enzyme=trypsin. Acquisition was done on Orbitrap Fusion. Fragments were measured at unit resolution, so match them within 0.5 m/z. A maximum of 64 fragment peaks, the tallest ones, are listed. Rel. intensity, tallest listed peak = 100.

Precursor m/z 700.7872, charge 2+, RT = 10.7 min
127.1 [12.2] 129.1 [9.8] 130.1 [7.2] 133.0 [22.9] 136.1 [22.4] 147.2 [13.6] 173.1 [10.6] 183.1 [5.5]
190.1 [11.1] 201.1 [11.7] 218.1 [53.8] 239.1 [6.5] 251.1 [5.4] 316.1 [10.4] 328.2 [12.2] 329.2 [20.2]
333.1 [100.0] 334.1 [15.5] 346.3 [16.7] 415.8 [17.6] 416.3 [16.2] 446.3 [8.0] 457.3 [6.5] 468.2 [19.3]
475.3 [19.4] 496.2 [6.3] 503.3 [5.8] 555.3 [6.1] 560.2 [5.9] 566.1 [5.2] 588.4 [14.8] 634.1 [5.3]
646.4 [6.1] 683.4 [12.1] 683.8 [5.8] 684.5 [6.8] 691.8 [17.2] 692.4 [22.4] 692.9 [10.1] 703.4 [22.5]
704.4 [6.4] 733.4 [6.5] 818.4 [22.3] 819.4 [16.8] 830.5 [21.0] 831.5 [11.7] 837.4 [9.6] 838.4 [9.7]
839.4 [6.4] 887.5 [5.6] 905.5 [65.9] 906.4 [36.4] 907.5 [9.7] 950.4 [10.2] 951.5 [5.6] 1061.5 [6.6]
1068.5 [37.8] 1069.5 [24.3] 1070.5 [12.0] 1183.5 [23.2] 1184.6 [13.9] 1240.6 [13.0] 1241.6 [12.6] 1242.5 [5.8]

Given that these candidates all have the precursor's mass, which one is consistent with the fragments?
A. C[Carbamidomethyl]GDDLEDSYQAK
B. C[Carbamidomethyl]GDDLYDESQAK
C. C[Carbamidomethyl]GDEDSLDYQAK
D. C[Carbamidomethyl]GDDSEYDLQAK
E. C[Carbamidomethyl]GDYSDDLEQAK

Candidate E. Matched b and y ion counts: 7 for A, 8 for B, 7 for C, 7 for D and 13 for E.

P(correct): 99%
Annotation: 333.1 (b3), 905.5 (y8), 218.1 (y2 or b2), 1068.5 (y9), 906.4 (y8 13C), 1069.5 (y9 13C), 1183.5 (y10), 133.0 (a1), 703.4 (y6), 136.1 (imm. Y), 818.4 (y7), 329.2 (y3-NH3), 475.3 (y4), 468.2 (a4), 691.8 (parent-H2O++), 346.3 (y3), 588.4 (y5), 1184.6 (y10 13C), 147.2 (y1), 1240.6 (y11), 1241.6 (y11 13C), 328.2 (y3-H2O), 201.1 (y2-NH3 or b2-NH3), 190.1 (a2), 316.1 (b3-NH3), 129.1 (y1-H2O), 457.3 (y4-H2O), 704.4 (y6 13C), 496.2 (b4), 555.3 (a5), 887.5 (y8-H2O)